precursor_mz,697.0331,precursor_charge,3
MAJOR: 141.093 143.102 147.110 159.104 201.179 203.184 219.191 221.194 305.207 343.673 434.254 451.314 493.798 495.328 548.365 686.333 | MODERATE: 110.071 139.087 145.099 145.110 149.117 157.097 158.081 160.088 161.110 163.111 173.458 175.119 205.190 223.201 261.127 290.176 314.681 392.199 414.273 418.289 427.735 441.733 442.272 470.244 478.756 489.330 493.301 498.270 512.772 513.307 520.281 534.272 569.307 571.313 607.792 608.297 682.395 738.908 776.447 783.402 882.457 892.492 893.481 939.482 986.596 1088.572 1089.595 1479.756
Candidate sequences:
  [iTRAQ8plex]-EHDPVGQM[Oxidation]VNNPK[iTRAQ8plex] - 99%
PTMs: an iTRAQ 8-plex tag on the N-terminus, oxidation on M8 and an iTRAQ 8-plex tag on K13 | Chemical formula: C75[13C]14H145N25[15N]2O28S | Error: -5.2 ppm | Explained intensity: 25% | Precursor neutral mass: 2088.077 Da | Residues the ladder does not order: none
Marked peaks: y2 (548.365) | b3 (686.333) | y1 (451.314) | b1 (434.254) | b3^2+ (343.673) | imm H (110.071) | b7^2+ (534.272) | b4^2+ (392.199) | b5 (882.457) | b6 (939.482) | b8^2+ M+1 (608.297) | b6^2+ (470.244) | b8^2+ (607.792) | y4 (776.447) | b2 (571.313) | b5^2+ (441.733)

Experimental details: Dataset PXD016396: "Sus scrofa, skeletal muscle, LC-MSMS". Taxonomy: Sus scrofa domesticus. Experimental condition: run type: fraction series; strain: Duroc x Landrace x Large White crossbred; material: longissimus dorsi skeletal muscle; multiplexed diets: control (1.31% lysine), lysine deficiency (0.83% lysine), lysine rescue, pooled reference; fraction: 10. Proteins were cut into peptides with trypsin. The spectra come from Orbitrap Fusion, and fragmentation was by HCD.